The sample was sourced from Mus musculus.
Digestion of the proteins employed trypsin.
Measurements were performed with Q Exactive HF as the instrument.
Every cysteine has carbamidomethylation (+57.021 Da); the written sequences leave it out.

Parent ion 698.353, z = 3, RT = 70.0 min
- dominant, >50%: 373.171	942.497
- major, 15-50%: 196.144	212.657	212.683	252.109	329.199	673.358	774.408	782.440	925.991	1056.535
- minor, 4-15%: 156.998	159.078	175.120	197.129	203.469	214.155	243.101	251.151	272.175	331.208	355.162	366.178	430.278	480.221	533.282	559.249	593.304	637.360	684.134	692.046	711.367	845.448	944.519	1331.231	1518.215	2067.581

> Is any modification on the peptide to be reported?
Yes. Mods: acetylation on K3.

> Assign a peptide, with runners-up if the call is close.
- SDK[Acetyl]WIDIHNPATNEVVGR | very strong

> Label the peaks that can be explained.
| m/z | ion |
|---|---|
| 175.120 | y1 |
| 251.151 | internal IH |
| 252.109 | internal HN |
| 331.208 | y3 |
| 355.162 | b3-H2O |
| 366.178 | internal DIH |
| 373.171 | b3 |
| 430.278 | y4 |
| 480.221 | internal DIHN |
| 559.249 | b4 |
| 673.358 | y6 |
| 711.367 | y13^2 |
| 774.408 | y7 |
| 845.448 | y8 |
| 942.497 | y9 |
| 1056.535 | y10 |

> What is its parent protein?
Methylmalonate-semialdehyde/malonate-semialdehyde dehydrogenase [acylating], mitochondrial (Aldh6a1, Q9EQ20), residues 53 to 70.

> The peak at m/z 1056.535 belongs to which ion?
That peak, m/z 1056.535, is y10: the last 10 residues (NPATNEVVGR), charge 1+.

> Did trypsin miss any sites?
Missed cleavages: none.

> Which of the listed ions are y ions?
y1, y3, y4, y6, y7, y8, y9, y10 and y13.